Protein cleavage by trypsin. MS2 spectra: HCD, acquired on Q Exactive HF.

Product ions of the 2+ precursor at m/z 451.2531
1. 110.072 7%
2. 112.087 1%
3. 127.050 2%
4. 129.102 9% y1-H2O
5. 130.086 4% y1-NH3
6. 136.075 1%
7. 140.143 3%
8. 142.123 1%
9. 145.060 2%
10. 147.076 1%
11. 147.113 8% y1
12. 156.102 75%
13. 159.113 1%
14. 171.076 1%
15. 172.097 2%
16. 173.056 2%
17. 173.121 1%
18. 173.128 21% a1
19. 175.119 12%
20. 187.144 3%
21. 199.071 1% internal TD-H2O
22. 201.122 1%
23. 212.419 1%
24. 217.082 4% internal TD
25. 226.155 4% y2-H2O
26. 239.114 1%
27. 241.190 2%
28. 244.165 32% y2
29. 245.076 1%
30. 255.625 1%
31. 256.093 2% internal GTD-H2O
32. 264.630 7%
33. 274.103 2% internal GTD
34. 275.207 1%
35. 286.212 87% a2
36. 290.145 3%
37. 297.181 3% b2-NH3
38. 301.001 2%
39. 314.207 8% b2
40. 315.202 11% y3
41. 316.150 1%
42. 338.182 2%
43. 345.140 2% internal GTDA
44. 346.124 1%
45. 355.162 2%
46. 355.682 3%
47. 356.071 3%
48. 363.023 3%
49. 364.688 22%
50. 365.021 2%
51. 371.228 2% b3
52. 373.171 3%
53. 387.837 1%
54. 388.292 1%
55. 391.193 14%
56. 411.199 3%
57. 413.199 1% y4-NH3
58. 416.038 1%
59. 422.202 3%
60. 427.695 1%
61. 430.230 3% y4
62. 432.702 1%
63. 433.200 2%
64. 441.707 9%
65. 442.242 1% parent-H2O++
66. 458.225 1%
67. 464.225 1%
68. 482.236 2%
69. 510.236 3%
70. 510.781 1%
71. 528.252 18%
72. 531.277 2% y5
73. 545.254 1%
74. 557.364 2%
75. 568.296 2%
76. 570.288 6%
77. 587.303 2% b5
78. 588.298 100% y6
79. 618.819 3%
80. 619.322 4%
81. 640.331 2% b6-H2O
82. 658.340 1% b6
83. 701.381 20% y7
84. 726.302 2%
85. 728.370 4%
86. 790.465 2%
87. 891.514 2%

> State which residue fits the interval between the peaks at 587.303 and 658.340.
The observed gap, 71.037, agrees with the residue mass of alanine (A), 71.037.

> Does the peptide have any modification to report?
Reportable modification: yes; lactylation on K1.

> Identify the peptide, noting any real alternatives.
K[+72.0211]IGTDAPK [0.90]